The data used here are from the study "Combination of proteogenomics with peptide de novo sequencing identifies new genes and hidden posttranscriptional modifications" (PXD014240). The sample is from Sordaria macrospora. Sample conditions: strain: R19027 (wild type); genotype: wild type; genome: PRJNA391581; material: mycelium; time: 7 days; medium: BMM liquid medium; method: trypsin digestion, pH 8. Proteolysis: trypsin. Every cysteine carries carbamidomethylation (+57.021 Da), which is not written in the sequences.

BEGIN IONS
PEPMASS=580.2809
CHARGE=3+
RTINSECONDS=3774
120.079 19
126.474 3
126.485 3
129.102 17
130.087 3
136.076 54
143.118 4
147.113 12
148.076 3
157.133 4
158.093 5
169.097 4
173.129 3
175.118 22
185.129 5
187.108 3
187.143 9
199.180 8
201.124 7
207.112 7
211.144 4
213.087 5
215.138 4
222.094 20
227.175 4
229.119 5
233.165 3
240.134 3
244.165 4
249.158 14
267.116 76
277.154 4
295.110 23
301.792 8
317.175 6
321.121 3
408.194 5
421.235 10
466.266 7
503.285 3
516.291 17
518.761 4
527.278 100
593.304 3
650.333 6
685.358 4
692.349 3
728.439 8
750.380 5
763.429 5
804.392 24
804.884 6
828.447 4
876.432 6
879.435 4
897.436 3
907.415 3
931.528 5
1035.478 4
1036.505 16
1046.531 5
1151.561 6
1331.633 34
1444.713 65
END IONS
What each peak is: y1 = 175.118 | y5 = 685.358 | y6++ = 421.235 | y8++ = 527.278 | y10 = 1331.633 | y11 = 1444.713 | y12++ = 804.392 | b2 = 295.110 | b3 = 408.194 | y1-NH3 = 158.093 | y8-NH3 = 1036.505 | y8-NH3++ = 518.761 | a2 = 267.116 | SL-CO internal = 173.129 | SL internal = 201.124 | DP internal = 213.087 | YL-CO internal = 249.158 | YL internal = 277.154 | imm(F) = 120.079 | imm(Y) = 136.076
Call: MYLYDPDRFSLYR [near certain]
Mods: none
Molecular formula: C81H115N19O22S
Theoretical neutral mass: 1737.8185 Da
Explained intensity: 66%
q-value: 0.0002
Protein's organism: Sordaria macrospora
Observed mass: 1737.821 Da
Order not shown by the fragments: Y4-D5, P6-D7, F9-Y12